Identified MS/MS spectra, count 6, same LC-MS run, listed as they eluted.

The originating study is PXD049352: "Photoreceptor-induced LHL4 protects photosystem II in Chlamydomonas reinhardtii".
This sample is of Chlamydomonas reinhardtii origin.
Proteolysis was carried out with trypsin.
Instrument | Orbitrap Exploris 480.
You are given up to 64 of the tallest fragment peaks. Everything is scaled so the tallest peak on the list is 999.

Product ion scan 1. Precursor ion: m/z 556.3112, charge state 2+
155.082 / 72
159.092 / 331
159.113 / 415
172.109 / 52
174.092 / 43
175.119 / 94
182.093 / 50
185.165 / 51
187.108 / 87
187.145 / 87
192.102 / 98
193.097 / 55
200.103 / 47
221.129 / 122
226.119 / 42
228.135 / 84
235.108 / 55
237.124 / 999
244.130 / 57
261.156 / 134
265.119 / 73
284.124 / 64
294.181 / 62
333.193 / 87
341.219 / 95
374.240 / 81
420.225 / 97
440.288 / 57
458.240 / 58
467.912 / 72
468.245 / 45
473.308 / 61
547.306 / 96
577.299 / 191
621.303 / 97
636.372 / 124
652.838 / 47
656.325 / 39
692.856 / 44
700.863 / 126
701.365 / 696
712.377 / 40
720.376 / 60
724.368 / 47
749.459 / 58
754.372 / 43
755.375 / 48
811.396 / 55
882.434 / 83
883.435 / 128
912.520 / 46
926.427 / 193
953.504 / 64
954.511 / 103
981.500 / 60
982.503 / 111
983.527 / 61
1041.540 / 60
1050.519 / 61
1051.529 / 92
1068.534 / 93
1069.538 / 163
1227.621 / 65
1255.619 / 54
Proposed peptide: QAYLYVINK (confidence 0.90)
Formula: C53H82N12O14
Calculated monoisotopic mass: 1110.6073 Da
Precursor error: +0.5 ppm
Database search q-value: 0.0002
Protein match: ATP synthase subunit b, chloroplastic (atpF, Q8HTL5)
Residues the ladder does not order: Q1-A2, N8-K9
Ion assignments:
- a2, 172.109
- b2-H2O, 182.093
- b2, 200.103
- y2-NH3, 244.130
- y2, 261.156
- y3, 374.240
- b4-H2O, 458.240
- y4, 473.308
- precursor-H2O^2+, 547.306
- b5-H2O, 621.303
- y5, 636.372
- b6-H2O, 720.376
- y6, 749.459
- y7, 912.520
Likely co-fragmented peptide: SVDSFPADFK/2 at m/z 556.77, with b2 187.108, y2 294.181, y5 577.299, y6 724.368, y7 811.396, y8 926.427

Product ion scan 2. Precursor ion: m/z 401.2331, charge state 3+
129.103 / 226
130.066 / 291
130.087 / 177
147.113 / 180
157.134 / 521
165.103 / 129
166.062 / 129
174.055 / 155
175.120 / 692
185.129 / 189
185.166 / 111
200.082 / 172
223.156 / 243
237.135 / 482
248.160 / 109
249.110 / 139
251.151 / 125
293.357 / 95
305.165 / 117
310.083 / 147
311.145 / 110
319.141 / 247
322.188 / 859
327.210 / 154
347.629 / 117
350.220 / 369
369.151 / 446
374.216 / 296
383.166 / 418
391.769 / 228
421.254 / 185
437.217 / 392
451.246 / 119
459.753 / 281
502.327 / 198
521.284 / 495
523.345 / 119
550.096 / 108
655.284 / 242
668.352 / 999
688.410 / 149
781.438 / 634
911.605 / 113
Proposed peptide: ALVHIFFAQR (confidence 0.99)
Formula: C58H88N16O12
Calculated monoisotopic mass: 1200.6768 Da
Precursor error: +0.6 ppm
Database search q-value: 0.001
Protein match: Uncharacterized protein (CHLRE_16g695050v5, A0A2K3CS97)
Residues the ladder does not order: A1-L2, A8-Q9
Ion assignments:
- a2, 157.134
- y1, 175.120
- b2, 185.129
- internal LVH, 350.220
- y3, 374.216
- b4, 421.254
- y7^2+, 459.753
- y4, 521.284
- y5, 668.352
- y6, 781.438

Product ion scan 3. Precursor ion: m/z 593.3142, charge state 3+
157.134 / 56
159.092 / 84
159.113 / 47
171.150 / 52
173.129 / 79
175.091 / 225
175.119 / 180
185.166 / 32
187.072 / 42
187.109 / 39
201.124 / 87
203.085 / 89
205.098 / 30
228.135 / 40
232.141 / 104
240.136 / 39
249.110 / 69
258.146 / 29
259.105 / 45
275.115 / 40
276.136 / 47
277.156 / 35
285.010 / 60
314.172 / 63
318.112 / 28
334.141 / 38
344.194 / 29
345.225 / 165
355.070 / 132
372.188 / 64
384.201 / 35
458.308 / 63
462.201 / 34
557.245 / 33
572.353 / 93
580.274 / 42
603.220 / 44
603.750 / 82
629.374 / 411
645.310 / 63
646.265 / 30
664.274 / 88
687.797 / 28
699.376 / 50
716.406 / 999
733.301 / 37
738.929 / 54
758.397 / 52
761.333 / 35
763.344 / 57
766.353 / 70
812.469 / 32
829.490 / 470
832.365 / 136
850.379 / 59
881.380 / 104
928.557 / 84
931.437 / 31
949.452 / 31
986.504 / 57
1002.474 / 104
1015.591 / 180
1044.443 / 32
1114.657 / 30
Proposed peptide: AMGEFGAVSVISGNIIGR (confidence 0.99)
Formula: C77H128N22O24S
Calculated monoisotopic mass: 1776.9193 Da
Precursor error: +0.9 ppm
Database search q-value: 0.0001
Residues the ladder does not order: A1-M2, G3-A7
Ion assignments:
- internal VS-CO, 159.113
- internal IS-CO, 173.129
- a2, 175.091
- y1, 175.119
- internal GE, 187.072
- internal VS, 187.109
- internal IS, 201.124
- b2, 203.085
- internal FG, 205.098
- internal NI, 228.135
- y2, 232.141
- internal AVS-H2O, 240.136
- internal AVS, 258.146
- internal SGN, 259.105
- internal FGA, 276.136
- internal MGE, 318.112
- internal GEF, 334.141
- y3, 345.225
- internal ISGN, 372.188
- y4, 458.308
- y5, 572.353
- y6, 629.374
- b7-H2O, 646.265
- b7, 664.274
- y7-NH3, 699.376
- y7, 716.406
- b8, 763.344
- y8-NH3, 812.469
- y8, 829.490
- b9-H2O, 832.365
- b9, 850.379
- y9, 928.557
- b10-H2O, 931.437
- b10, 949.452
- y10, 1015.591
- y11, 1114.657

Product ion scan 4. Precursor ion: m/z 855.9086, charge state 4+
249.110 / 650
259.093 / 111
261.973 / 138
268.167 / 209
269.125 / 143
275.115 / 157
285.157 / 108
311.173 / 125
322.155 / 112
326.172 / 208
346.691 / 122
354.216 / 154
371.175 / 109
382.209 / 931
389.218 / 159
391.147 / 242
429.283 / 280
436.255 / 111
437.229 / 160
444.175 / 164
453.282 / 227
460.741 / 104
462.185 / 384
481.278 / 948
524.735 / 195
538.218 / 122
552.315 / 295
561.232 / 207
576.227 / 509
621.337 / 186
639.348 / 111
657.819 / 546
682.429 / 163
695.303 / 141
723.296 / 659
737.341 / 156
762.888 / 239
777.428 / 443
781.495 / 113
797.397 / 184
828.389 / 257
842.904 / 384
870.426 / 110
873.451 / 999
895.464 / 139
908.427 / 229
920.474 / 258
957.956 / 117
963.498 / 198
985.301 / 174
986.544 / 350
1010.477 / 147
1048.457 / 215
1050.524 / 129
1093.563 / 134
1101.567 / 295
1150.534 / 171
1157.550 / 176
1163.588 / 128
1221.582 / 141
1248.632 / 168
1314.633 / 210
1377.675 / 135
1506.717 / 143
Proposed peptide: KLDNC(cam)KPC(cam)GGAIPLC(cam)MVEEFDLPMEIIDR (confidence 0.90)
Formula: C146H238N38O46S5
Calculated monoisotopic mass: 3419.6056 Da
Precursor error: -0.1 ppm
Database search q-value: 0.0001
Protein match: Geranylgeranyl diphosphate reductase, chloroplastic (CHLRE_01g050950v5, A8HNE8)
Residues the ladder does not order: K1-I12, P13-L14, P23-R29
Ion assignments:
- internal DLP, 326.172
- internal PLC(cam), 371.175
- internal C(cam)MV, 391.147
- y7^2+, 437.229
- b12^2+, 657.819
- b14^2+, 762.888
- b15^2+, 842.904
- y7, 873.451
- b16^2+, 908.427
- b17^2+, 957.956
- y8, 986.544
- y9, 1101.567
- y10, 1248.632
- b12, 1314.633
- y11, 1377.675
- y12, 1506.717

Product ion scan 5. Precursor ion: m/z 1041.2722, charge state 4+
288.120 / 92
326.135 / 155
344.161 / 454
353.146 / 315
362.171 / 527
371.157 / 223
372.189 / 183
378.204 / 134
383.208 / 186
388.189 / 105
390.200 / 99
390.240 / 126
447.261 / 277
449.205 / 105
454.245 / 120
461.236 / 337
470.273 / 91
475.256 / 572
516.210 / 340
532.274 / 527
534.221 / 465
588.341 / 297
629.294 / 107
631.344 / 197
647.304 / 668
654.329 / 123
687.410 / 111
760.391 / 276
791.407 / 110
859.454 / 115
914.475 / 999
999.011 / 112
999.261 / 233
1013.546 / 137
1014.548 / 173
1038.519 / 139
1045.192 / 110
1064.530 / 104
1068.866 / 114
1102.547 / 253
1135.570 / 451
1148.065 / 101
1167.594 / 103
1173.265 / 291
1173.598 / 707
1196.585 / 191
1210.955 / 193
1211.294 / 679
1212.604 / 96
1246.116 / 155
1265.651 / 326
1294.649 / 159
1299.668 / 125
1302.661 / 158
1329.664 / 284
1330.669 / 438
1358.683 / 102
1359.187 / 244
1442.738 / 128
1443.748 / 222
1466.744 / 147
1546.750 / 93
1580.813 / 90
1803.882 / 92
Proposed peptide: GDPTYLIVTADSTIEKYGLNAVC(cam)THLGC(cam)VVPWVAAENK (confidence 0.90)
Formula: C185H289N47O58S2
Calculated monoisotopic mass: 4161.0551 Da
Precursor error: +1.1 ppm
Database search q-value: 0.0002
Protein match: Cytochrome b6-f complex iron-sulfur subunit, chloroplastic (petC, P49728)
Residues the ladder does not order: G1-D2, P3-T4, T9-Y17, G18-H25, G27-V29, P31-W32, E36-K38
Ion assignments:
- internal TAD, 288.120
- internal PTY-H2O, 344.161
- b4-H2O, 353.146
- internal PTY, 362.171
- b4, 371.157
- y3-H2O, 372.189
- internal TYL, 378.204
- internal VPW, 383.208
- y3, 390.200
- internal YLI, 390.240
- internal PWVA, 454.245
- y4, 461.236
- internal PTYL, 475.256
- b5-H2O, 516.210
- y5, 532.274
- b5, 534.221
- internal PTYLI, 588.341
- b6-H2O, 629.294
- y6, 631.344
- b6, 647.304
- internal PWVAAE, 654.329
- internal PTYLIV, 687.410
- b7, 760.391
- b8, 859.454
- y8, 914.475
- y9, 1013.546
- y9 13C, 1014.548
- y21^2+, 1148.065
- b33^3+, 1210.955
- b33^3+ 13C, 1211.294
- y12, 1329.664
- y36^3+, 1330.669
- y13, 1442.738
- y13 13C, 1443.748

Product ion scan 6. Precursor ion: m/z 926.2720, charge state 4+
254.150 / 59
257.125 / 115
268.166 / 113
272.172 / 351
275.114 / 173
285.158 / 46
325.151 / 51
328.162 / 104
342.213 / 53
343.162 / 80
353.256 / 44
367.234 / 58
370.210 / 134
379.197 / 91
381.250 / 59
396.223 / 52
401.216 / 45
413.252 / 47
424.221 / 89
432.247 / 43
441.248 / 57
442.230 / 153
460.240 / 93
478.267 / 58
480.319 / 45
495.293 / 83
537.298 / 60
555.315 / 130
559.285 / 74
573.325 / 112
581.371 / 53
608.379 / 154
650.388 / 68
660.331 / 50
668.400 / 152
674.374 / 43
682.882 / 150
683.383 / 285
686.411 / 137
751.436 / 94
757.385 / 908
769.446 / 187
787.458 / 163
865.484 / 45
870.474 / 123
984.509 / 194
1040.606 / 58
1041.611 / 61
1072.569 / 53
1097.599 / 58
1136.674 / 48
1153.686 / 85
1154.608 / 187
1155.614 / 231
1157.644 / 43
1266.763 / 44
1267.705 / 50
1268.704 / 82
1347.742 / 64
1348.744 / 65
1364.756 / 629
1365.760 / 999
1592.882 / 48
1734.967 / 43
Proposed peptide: TGTTVLLTPVGLIGGSTTSVIAANIPIGLNLPTSAEPR (confidence 0.90)
Formula: C164H281N43O53
Calculated monoisotopic mass: 3701.0615 Da
Precursor error: -0.7 ppm
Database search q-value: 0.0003
Protein match: FAS1 domain-containing protein (CHLRE_12g492600v5, A8JDR9)
Residues the ladder does not order: T1-V5, P9-G11, G14-I25, S34-A35, P37-R38
Ion assignments:
- internal PVG, 254.150
- internal AAN, 257.125
- internal PIG, 268.166
- y2, 272.172
- internal GLN, 285.158
- b4-H2O, 343.162
- internal PVGL, 367.234
- internal IAAN, 370.210
- y7^2+, 379.197
- internal IPIG, 381.250
- internal ANIP, 396.223
- y3, 401.216
- a5, 432.247
- b5-H2O, 442.230
- b5, 460.240
- internal PVGLI, 480.319
- internal PIGLN, 495.293
- b6-H2O, 555.315
- y5, 559.285
- b6, 573.325
- internal PIGLNL, 608.379
- y6, 660.331
- b7-H2O, 668.400
- y13-NH3^2+, 674.374
- y13^2+, 682.882
- b7, 686.411
- y7, 757.385
- b8-H2O, 769.446
- b8, 787.458
- y8, 870.474
- y9, 984.509
- b11, 1040.606
- b11 13C, 1041.611
- y10, 1097.599
- b12, 1153.686
- y11, 1154.608
- y11 13C, 1155.614
- b13, 1266.763
- y12, 1267.705
- y13-NH3, 1347.742
- y13-NH3 13C, 1348.744
- y13, 1364.756
- y13 13C, 1365.760